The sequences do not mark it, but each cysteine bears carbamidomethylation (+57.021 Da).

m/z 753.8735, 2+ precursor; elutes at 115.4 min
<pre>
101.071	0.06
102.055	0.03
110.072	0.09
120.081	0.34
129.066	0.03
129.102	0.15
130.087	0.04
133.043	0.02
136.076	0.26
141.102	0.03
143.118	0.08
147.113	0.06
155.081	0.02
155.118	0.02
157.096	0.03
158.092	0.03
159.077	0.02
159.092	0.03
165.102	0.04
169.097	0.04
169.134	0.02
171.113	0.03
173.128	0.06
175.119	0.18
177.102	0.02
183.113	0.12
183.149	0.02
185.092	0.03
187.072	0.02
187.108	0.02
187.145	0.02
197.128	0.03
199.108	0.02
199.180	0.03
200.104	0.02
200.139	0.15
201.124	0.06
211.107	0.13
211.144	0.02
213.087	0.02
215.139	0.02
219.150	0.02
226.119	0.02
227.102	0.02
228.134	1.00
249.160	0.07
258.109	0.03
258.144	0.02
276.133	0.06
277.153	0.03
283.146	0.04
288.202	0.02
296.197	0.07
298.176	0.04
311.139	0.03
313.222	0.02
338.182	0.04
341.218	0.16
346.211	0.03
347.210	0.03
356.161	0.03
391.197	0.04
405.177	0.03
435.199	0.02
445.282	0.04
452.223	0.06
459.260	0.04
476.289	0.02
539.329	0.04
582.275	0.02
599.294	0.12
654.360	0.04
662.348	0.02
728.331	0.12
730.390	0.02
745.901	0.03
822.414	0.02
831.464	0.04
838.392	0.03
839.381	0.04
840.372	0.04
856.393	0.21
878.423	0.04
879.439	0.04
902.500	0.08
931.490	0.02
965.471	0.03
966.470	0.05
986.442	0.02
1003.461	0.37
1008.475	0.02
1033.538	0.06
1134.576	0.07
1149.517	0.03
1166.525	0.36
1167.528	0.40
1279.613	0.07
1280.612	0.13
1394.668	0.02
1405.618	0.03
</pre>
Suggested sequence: LNIYFQEFNYR, 99%
PTMs: none; Molecular formula: C72H99N17O19; Calculated mass: 1505.7303 Da; Backbone bonds with an ion: 9 of 10; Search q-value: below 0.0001; Protein match: Epithelial sodium channel subunit beta (Scnn1b, Q9WU38); Taxon: Mus musculus; Measured neutral mass: 1505.732 Da
Marked peaks: 101.071 = imm. Q, 102.055 = imm. E, 120.081 = imm. F, 136.076 = imm. Y, 158.092 = y1-NH3, 175.119 = y1, 200.139 = a2, 211.107 = b2-NH3, 228.134 = b2, 249.160 = int(IY-CO), 258.109 = int(QE), 276.133 = int(FQ), 277.153 = int(IY), 283.146 = int(YF-CO), 311.139 = int(YF), 313.222 = a3, 338.182 = y2, 341.218 = b3, 356.161 = y5-NH3^2, 391.197 = int(NIY), 405.177 = int(FQE), 435.199 = y3-NH3, 452.223 = y3, 599.294 = y4, 728.331 = y5, 856.393 = y6, 986.442 = y7-NH3, 1003.461 = y7, 1166.525 = y8, 1167.528 = y8 13C, 1279.613 = y9

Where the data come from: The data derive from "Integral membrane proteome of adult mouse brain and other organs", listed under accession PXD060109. The sample was obtained from Mus musculus. Sample details: genotype: wild type; material: lung; extract: integral membrane fraction (carbonate-extracted); time: adult. Digestion of the proteins employed trypsin.